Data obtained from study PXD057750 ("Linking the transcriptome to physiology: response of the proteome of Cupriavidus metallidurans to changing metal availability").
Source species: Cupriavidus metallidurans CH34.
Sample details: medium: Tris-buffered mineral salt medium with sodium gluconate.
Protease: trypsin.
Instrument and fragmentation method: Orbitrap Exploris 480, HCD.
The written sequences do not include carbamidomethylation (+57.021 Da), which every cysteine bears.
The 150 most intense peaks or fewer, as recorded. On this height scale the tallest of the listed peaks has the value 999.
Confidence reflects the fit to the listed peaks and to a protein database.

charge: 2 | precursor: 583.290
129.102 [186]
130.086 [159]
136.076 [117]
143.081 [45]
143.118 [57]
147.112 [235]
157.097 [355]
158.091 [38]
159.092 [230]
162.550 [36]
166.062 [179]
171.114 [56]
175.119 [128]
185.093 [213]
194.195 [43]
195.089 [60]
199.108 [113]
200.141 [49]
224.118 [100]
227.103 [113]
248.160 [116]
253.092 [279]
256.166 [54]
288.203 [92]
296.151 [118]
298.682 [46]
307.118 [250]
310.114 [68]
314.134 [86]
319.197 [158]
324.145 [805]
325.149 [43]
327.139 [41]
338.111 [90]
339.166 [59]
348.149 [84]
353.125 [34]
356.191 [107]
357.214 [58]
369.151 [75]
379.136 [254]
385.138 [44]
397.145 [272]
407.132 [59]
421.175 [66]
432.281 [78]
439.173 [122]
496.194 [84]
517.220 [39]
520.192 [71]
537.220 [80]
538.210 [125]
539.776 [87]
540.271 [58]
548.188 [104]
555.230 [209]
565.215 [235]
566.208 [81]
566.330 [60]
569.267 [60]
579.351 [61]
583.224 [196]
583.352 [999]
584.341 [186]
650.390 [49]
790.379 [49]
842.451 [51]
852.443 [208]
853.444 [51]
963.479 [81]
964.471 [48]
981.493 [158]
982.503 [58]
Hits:
  SPESDAFLATK (confident)
Mods: none
Explained intensity: 26%
Bonds covered: 9 of 10
From protein: Extra-cytoplasmic solute receptor protein (bug, Q1LCA8)
Residues: 278-288
Protein's organism: Cupriavidus metallidurans
Peak identities: 157.097 (a2); 147.112 (y1); 185.093 (b2); 852.443 (y8); 129.102 (y1-H2O); 130.086 (y1-NH3); 319.197 (y3); 981.493 (y9); 248.160 (y2); 539.776 (y10^2); 314.134 (b3); 963.479 (y9-H2O); 432.281 (y4); 421.175 (int. SDAF); 579.351 (y5); 982.503 (y9 M+1); 853.444 (y8 M+1); 650.390 (y6); 964.471 (y9-NH3)